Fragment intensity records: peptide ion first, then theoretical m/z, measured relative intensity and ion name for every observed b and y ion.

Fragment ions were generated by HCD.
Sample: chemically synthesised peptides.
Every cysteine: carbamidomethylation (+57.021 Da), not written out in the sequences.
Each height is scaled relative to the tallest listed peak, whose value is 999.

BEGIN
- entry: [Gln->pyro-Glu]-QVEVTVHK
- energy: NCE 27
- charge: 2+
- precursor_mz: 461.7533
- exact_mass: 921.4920
mz Relative Annotation
147.113 130 y1+
211.108 260 b2+
242.648 10 y4++
284.172 320 y2+
292.182 40 y5++
340.150 430 b3+
356.703 160 y6++
383.240 150 y3+
406.237 20 y7++
439.219 80 b4+
484.288 999 y4+
540.266 90 b5+
583.356 360 y5+
712.399 160 y6+
776.394 50 b7+
END

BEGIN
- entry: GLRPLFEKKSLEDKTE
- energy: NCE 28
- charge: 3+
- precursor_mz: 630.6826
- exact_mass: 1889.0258
mz Relative Annotation
148.060 999 y1+
171.113 118 b2+
249.108 705 y2+
327.214 176 b3+
377.203 118 y3+
475.245 235 y8++
492.230 176 y4+
535.329 647 b9++
537.351 118 b5+
539.293 235 y9++
578.846 294 b10++
635.388 176 b11++
684.419 176 b6+
699.909 176 b12++
734.357 176 y6+
757.422 588 b13++
782.417 59 y13++
813.462 882 b7+
821.470 764 b14++
941.557 529 b8+
949.484 176 y8+
END

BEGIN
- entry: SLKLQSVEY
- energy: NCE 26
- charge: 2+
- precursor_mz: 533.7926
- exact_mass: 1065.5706
mz Relative Annotation
182.081 999 y1+
201.123 160 b2+
311.124 395 y2+
329.200 37 b6++
378.734 62 b7++
410.192 25 y3+
442.302 99 b4+
443.256 123 b8++
497.224 99 y4+
570.361 296 b5+
625.283 25 y5+
657.393 247 b6+
756.461 666 b7+
866.462 333 y7+
885.504 617 b8+
END

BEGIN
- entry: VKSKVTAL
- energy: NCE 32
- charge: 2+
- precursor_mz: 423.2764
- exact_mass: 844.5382
mz Relative Annotation
132.102 629 y1+
203.139 300 y2+
228.171 220 b2+
304.187 80 y3+
315.203 430 b3+
357.729 70 b7++
373.742 440 y7++
403.255 80 y4+
443.298 140 b4+
531.350 80 y5+
542.366 60 b5+
618.382 999 y6+
643.414 100 b6+
714.451 200 b7+
746.477 470 y7+
END

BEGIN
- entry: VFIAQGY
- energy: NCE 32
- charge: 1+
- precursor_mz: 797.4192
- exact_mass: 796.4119
mz Relative Annotation
182.081 180 y1+
239.103 50 y2+
247.144 999 b2+
360.228 450 b3+
367.161 130 y3+
431.265 150 b4+
438.198 50 y4+
551.282 20 y5+
559.324 20 b5+
616.345 20 b6+
END

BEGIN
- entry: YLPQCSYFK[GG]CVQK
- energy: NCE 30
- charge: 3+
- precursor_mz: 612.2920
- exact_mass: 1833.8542
mz Relative Annotation
147.113 90 y1+
275.171 70 y2+
277.155 170 b2+
374.240 50 y3+
388.708 20 y5++
462.242 40 y6++
534.270 180 y4+
543.774 10 y7++
667.305 30 y9++
731.334 40 y10++
776.408 140 y5+
779.861 999 y11++
780.852 410 b11++
836.403 30 y12++
923.477 140 y6+
1086.540 50 y7+
1173.572 80 y8+
1333.603 160 y9+
1461.629 10 b10+
END

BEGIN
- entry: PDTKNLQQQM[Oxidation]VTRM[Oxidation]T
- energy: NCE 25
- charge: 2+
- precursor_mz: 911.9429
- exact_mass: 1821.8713
mz Relative Annotation
314.135 43 b3+
423.202 65 y3+
442.230 130 b4+
524.250 87 y4+
556.273 87 b5+
623.318 43 y5+
669.357 130 b6+
755.379 65 y12++
770.354 65 y6+
778.896 109 b13++
797.415 130 b7+
805.903 999 y13++
852.414 152 b14++
863.417 43 y14++
898.412 65 y7+
925.474 65 b8+
1026.471 109 y8+
1053.532 43 b9+
1154.529 109 y9+
1267.613 65 y10+
1299.636 43 b11+
1381.656 130 y11+
1400.684 43 b12+
END